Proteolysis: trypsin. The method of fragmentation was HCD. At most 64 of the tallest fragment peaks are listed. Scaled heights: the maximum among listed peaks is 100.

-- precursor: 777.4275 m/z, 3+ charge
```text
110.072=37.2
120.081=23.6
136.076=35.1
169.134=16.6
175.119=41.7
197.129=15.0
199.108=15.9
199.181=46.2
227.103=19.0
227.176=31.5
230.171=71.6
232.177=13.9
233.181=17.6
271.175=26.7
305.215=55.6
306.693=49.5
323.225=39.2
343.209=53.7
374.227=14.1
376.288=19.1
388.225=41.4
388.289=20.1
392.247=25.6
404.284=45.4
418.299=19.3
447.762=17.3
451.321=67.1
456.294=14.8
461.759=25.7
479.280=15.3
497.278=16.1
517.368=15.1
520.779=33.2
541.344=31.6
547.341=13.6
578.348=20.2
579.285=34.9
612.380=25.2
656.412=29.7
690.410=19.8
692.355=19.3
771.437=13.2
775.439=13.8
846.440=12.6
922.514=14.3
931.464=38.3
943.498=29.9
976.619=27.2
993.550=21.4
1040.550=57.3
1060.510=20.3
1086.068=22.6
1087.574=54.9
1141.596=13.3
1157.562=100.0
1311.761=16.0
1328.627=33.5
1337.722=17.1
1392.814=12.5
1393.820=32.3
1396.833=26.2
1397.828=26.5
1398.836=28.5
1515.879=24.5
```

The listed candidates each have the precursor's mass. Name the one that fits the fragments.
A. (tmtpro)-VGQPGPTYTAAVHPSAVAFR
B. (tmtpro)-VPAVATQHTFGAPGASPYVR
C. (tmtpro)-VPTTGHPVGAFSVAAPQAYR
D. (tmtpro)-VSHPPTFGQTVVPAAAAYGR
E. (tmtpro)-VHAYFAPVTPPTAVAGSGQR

E, sequence (tmtpro)-VHAYFAPVTPPTAVAGSGQR. b and y ions that find a matching peak: 2 for A, 3 for B, 2 for C, 2 for D and 18 for E.

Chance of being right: 99%
Labelled peaks: {"1040.550": "y11", "305.215": "tag ion", "306.693": "b3(2+)", "404.284": "b1", "175.119": "y1", "388.225": "b4(2+)", "110.072": "imm H", "136.076": "imm Y", "520.779": "y11(2+)", "541.344": "b2", "943.498": "y10", "271.175": "b2(2+)", "461.759": "b5(2+)", "612.380": "b3", "120.081": "imm F", "993.550": "b6", "376.288": "a1", "1337.722": "y14", "497.278": "b6(2+)", "922.514": "b5", "775.439": "b4", "1141.596": "y12", "846.440": "y9"}